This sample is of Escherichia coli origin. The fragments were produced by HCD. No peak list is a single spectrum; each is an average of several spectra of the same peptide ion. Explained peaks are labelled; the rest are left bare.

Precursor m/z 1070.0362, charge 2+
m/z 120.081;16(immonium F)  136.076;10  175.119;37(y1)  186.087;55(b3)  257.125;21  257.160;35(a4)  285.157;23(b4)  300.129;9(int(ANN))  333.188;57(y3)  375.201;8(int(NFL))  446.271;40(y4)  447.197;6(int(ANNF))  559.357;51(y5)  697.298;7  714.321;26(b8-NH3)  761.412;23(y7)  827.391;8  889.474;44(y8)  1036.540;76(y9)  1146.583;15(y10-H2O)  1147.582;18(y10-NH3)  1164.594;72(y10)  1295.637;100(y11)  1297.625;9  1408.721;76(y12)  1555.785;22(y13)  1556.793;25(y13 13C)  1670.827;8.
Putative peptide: GGAVANNFLMQFQSDILGTR
Probability correct: 99%
Theoretical neutral mass: 2138.0579 Da
Share of listed intensity explained: 93%
Protein: Glycerol kinase (glpK, P0A6F3)
Location: 411-430
Protein's organism: Escherichia coli
Order not shown by the fragments: G1-A3, A5-N7, S14-D15, G18-T19